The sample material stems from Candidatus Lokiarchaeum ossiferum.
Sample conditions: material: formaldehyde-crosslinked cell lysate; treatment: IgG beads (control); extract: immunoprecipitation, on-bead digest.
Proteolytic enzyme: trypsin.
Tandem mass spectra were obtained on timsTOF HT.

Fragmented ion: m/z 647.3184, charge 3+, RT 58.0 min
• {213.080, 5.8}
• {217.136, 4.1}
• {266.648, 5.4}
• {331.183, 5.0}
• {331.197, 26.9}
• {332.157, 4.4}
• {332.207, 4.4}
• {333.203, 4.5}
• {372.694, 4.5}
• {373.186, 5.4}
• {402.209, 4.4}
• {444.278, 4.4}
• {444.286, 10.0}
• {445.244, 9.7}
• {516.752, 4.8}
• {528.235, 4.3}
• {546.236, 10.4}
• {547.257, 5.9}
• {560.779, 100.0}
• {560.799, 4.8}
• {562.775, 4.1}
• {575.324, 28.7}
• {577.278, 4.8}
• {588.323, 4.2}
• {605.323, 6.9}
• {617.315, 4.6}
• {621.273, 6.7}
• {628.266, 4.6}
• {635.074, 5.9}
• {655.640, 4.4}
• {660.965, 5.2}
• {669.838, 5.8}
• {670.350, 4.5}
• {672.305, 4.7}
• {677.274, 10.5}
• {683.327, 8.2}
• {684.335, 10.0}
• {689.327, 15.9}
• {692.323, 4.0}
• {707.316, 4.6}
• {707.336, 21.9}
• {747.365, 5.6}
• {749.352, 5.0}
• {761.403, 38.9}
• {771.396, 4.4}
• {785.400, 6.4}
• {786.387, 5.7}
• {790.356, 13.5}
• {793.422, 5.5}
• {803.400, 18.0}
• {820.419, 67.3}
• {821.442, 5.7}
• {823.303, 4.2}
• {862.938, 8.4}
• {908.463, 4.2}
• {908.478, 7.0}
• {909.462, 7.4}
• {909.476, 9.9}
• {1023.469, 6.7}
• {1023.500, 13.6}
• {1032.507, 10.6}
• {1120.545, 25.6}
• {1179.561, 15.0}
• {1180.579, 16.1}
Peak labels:
331.20 y3 +PSK
444.28 y4 +I
575.32 y5 +M
761.40 y6 +W
908.46 y7 +F
1023.50 y8 +D
1120.55 y9 +P
560.78 y9++
617.32 y10++ +L
862.94 y14++
707.34 b6
820.42 b7 +L
1032.51 b9 +PD
516.75 b9++
1179.56 b10 +F
683.33 b11++ +W
372.69 y6-NH3++
689.33 b6-H2O
803.40 b7-NH3
546.24 internal-PDFW
677.27 internal-PDFWM
790.36 internal-PDFWMI
Call: TNKFESLPDFWMIPSK
Confidence: almost certain
Not ruled out: none close
Calculated monoisotopic mass: 1938.9550 Da | Precursor mass error: -11.1 ppm | Bonds covered: 9 of 15 | Source protein: PD(D/E)XK endonuclease domain-containing protein (NEF87_002783, A0ABY6HSL3) | Position in protein: 84-99 | Observed mass: 1938.933 Da | Order not fixed by the main ion series: T1-N2, K3-S6, P14-K16